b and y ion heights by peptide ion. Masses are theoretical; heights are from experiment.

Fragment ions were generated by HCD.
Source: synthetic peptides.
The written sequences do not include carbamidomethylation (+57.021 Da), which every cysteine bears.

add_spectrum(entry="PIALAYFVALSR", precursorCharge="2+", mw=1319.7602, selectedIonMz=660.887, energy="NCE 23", x=[175.12, 211.14, 262.15, 282.18, 375.24, 395.27, 446.27, 466.30, 545.34, 555.82, 612.36, 629.37, 692.41, 776.43, 855.47, 875.50, 926.51, 946.54, 1039.59, 1059.62, 1110.63, 1146.66, 1223.71], y=[50, 809, 150, 849, 150, 609, 220, 609, 220, 30, 20, 270, 490, 110, 899, 90, 839, 70, 390, 40, 999, 20, 70], label=["y1", "b2", "y2", "b3", "y3", "b4", "y4", "b5", "y5", "y10^2", "y11^2", "b6", "y6", "b7", "y7", "b8", "y8", "b9", "y9", "b10", "y10", "b11", "y11"])

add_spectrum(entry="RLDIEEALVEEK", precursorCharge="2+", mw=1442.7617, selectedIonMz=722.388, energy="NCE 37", x=[147.11, 270.19, 276.16, 378.70, 385.22, 405.20, 414.22, 470.76, 498.30, 504.27, 617.35, 627.35, 688.39, 756.39, 817.43, 827.43, 940.51, 1039.58, 1059.56, 1168.62, 1297.66], y=[390, 30, 320, 100, 340, 150, 140, 20, 90, 120, 40, 180, 30, 500, 10, 919, 999, 320, 20, 380, 120], label=["y1", "b2", "y2", "b6^2", "b3", "y3", "b7^2", "b8^2", "b4", "y4", "y5", "b5", "y6", "b6", "y7", "b7", "b8", "b9", "y9", "b10", "b11"])

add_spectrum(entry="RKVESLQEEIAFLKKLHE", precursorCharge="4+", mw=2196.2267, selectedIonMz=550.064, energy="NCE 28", x=[148.06, 285.12, 357.22, 421.25, 457.78, 485.77, 493.30, 513.31, 526.30, 549.84, 600.35, 614.36, 642.35, 654.39, 678.88, 684.07, 713.43, 742.91], y=[285, 285, 428, 285, 143, 143, 285, 714, 143, 856, 143, 428, 143, 285, 999, 143, 143, 714], label=["y1", "y2", "b6^2", "b7^2", "y7^2", "b8^2", "y8^2", "b4", "y4", "y9^2", "b5", "y10^2", "b11^2", "y5", "y11^2", "b17^3", "b6", "y12^2"])

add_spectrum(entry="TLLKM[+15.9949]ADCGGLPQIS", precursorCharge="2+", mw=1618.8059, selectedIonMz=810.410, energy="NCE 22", x=[215.14, 219.13, 328.22, 347.19, 444.25, 532.25, 557.33, 588.79, 637.32, 671.37, 674.39, 701.35, 703.34, 757.89, 789.42, 831.40, 946.43, 949.45, 1006.47, 1063.49, 1164.50, 1176.58, 1292.60, 1401.69], y=[50, 30, 30, 20, 979, 20, 40, 60, 30, 30, 30, 430, 40, 490, 50, 30, 20, 30, 20, 40, 20, 999, 20, 40], label=["b2", "y2", "b3", "y3", "y4", "b10^2", "y5", "b11^2", "b12^2", "y7", "b6", "b13^2", "y13^2", "b14^2", "b7", "y8", "y9", "b8", "b9", "b10", "y11", "b11", "y12", "b13"])

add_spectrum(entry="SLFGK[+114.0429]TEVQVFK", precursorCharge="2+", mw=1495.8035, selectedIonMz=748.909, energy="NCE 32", x=[147.11, 201.12, 294.18, 348.19, 393.25, 405.21, 521.31, 546.81, 552.79, 575.32, 620.38, 647.35, 648.85, 705.39, 748.40, 749.42, 850.47, 877.44, 976.51, 1092.60, 1104.57, 1149.63, 1203.64, 1296.69], y=[240, 509, 579, 100, 230, 30, 290, 260, 10, 180, 290, 110, 549, 40, 80, 380, 999, 40, 60, 190, 50, 719, 40, 270], label=["y1", "b2", "y2", "b3", "y3", "b4", "y4", "y8^2", "b9^2", "y9^2", "y5", "b5", "y10^2", "y11^2", "b6", "y6", "y7", "b7", "b8", "y8", "b9", "y9", "b10", "y10"])

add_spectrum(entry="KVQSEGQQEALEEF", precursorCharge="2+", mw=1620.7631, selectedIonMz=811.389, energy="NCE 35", x=[166.09, 228.17, 295.13, 356.23, 379.20, 424.17, 443.22, 507.75, 543.26, 572.30, 629.33, 757.38, 885.44, 1014.49, 1050.47, 1085.52, 1198.61, 1327.65], y=[999, 66, 118, 355, 118, 53, 184, 460, 105, 237, 131, 355, 315, 223, 26, 539, 158, 66], label=["y1", "b2", "y2", "b3", "b7^2", "y3", "b8^2", "b9^2", "b10^2", "b5", "b6", "b7", "b8", "b9", "y9", "b10", "b11", "b12"])

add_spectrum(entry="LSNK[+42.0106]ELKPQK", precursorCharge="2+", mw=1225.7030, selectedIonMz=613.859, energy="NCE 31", x=[147.11, 201.12, 275.17, 315.17, 372.22, 456.78, 485.27, 500.32, 513.80, 557.32, 613.40, 614.31, 727.40, 742.45, 912.55, 1026.59, 1113.63], y=[320, 100, 30, 50, 999, 140, 150, 220, 360, 579, 170, 709, 90, 340, 210, 180, 140], label=["y1", "b2", "y2", "b3", "y3", "y7^2", "b4", "y4", "y8^2", "y9^2", "y5", "b5", "b6", "y6", "y7", "y8", "y9"])

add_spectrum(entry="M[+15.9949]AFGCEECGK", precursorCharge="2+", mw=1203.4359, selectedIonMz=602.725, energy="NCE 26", x=[147.11, 204.13, 219.08, 364.16, 366.15, 391.64, 423.17, 493.21, 493.69, 583.20, 622.25, 712.24, 782.28, 839.30, 841.29, 986.37, 1001.32, 1057.41], y=[20, 90, 559, 140, 380, 40, 30, 100, 180, 20, 130, 20, 170, 999, 30, 929, 20, 160], label=["y1", "y2", "b2", "y3", "b3", "y6^2", "b4", "y4", "y8^2", "b5", "y5", "b6", "y6", "y7", "b7", "y8", "b8", "y9"])

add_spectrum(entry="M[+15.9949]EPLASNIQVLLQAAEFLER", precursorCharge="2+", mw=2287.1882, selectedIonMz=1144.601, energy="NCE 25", x=[175.12, 277.09, 304.16, 374.14, 417.25, 487.22, 558.26, 564.31, 645.29, 693.36, 759.33, 764.39, 835.43, 872.42, 963.49, 1000.48, 1006.56, 1076.57, 1099.55, 1189.66, 1212.63, 1288.73, 1325.71, 1416.78, 1529.87, 1643.91, 1730.94, 1801.98], y=[80, 140, 40, 40, 100, 170, 280, 150, 80, 150, 30, 200, 260, 240, 440, 120, 999, 400, 160, 589, 100, 380, 40, 599, 200, 170, 470, 150], label=["y1", "b2", "y2", "b3", "y3", "b4", "b5", "y4", "b6", "y5", "b7", "y6", "y7", "b8", "y8", "b9", "y18^2", "y9", "b10", "y10", "b11", "y11", "b12", "y12", "y13", "y14", "y15", "y16"])

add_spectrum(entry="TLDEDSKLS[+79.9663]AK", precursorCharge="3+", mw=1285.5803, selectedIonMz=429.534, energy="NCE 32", x=[147.11, 215.14, 218.15, 330.17, 385.15, 536.73, 828.39], y=[999, 629, 320, 100, 140, 100, 440], label=["y1", "b2", "y2", "b3", "y3", "y9^2", "y7"])